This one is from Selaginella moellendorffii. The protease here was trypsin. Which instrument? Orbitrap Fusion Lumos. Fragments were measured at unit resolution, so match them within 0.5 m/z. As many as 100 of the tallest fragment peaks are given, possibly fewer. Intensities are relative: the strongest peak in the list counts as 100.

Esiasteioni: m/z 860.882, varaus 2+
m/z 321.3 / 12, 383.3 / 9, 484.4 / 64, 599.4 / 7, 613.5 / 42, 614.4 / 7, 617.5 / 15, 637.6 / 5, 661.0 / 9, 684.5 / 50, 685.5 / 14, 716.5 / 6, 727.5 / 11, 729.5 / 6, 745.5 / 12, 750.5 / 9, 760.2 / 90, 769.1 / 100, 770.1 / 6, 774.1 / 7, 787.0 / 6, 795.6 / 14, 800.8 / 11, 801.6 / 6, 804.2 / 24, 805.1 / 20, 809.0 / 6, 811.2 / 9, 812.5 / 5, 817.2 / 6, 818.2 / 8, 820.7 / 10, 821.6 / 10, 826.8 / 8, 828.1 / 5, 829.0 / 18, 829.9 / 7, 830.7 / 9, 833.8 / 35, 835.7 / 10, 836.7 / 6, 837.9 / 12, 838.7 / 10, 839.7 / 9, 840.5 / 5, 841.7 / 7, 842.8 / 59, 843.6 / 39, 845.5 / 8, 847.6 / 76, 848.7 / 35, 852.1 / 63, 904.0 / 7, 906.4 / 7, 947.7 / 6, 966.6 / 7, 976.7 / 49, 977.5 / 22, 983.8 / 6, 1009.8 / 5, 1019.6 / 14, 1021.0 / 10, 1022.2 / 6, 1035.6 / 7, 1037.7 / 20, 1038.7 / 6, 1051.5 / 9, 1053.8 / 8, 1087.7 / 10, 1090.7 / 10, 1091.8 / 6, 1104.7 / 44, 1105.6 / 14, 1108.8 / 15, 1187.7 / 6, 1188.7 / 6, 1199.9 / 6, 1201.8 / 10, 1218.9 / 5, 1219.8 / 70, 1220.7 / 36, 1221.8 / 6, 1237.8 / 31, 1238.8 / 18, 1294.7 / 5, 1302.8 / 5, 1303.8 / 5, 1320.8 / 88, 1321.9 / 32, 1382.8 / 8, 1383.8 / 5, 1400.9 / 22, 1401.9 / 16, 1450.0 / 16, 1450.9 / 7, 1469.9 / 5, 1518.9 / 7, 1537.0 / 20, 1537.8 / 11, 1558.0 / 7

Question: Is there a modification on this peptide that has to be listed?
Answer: No, none to report.

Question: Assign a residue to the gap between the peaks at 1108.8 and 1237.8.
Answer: The peaks are 129.0 apart, matching glutamate (E) with residue mass 129.0.

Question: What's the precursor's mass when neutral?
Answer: In daltons, 1719.749, from (m/z − 1.00728) × 2.

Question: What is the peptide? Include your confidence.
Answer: IASETDQEYAEYSSK (99%)

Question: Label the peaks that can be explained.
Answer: 321.3 y3, 484.4 y4, 613.5 y5, 684.5 y6, 847.6 y7, 976.7 y8, 1104.7 y9, 1219.8 y10, 1320.8 y11, 661.0 y11++, 1537.0 y13, 769.1 y13++, 617.5 b6, 745.5 b7, 1037.7 b9, 1108.8 b10, 1237.8 b11, 1400.9 b12, 830.7 y7-NH3, 1087.7 y9-NH3, 1302.8 y11-H2O, 1303.8 y11-NH3, 1518.9 y13-H2O, 795.6 y14-H2O++, 599.4 b6-H2O, 727.5 b7-H2O, 1019.6 b9-H2O, 1090.7 b10-H2O, 1382.8 b12-H2O, 1469.9 b13-H2O, 1558.0 b14-NH3, 852.1 prec-H2O++, 614.4 y5 iso1, 685.5 y6 iso1, 848.7 y7 iso1, 977.5 y8 iso1, 1038.7 b9 iso1, 1105.6 y9 iso1, 1220.7 y10 iso1, 1238.8 b11 iso1, 1321.9 y11 iso1, 1401.9 b12 iso1, 1537.8 y13 iso1

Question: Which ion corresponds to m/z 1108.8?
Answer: m/z 1108.8 = b10; the first 10 residues (IASETDQEYA), charge 1+.

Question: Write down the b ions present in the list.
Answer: b6, b7, b9, b10, b11 and b12.

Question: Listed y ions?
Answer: y3, y4, y5, y6, y7, y8, y9, y10, y11 and y13.